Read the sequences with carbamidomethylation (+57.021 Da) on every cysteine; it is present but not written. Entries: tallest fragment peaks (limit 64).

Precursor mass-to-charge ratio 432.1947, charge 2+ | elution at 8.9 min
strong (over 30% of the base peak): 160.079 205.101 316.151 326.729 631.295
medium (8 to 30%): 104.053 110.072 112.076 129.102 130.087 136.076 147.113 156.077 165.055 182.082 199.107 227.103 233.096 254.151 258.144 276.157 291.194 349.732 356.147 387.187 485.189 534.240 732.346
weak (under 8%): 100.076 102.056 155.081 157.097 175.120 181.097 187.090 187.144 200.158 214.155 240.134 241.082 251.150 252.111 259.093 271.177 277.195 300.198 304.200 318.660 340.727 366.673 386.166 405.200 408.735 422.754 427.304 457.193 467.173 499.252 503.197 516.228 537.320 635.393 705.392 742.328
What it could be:
- MTPEEEK	very high
Modified residues: none | Formula: C35H58N8O15S | Error: +0.7 ppm | Cleavages seen: 6 of 6 | Precursor neutral mass: 862.375 Da | Residues whose order the peaks leave open: none
Fragment matches:
y5: 631.295
a2: 205.101
y5 2+: 316.151
imm. M: 104.053
int PEE: 356.147
b2: 233.096
y1-H2O: 129.102
y1: 147.113
y3-H2O: 387.187
int PEEE: 485.189
y2: 276.157
y2-H2O: 258.144
y1-NH3: 130.087
y6: 732.346
y4: 534.240
y3: 405.200
int TPEE: 457.193
imm. E: 102.056
y4-H2O: 516.228
y6 2+: 366.673

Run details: The digest was prepared with trypsin. MS2 spectra: HCD, acquired on Q Exactive HF.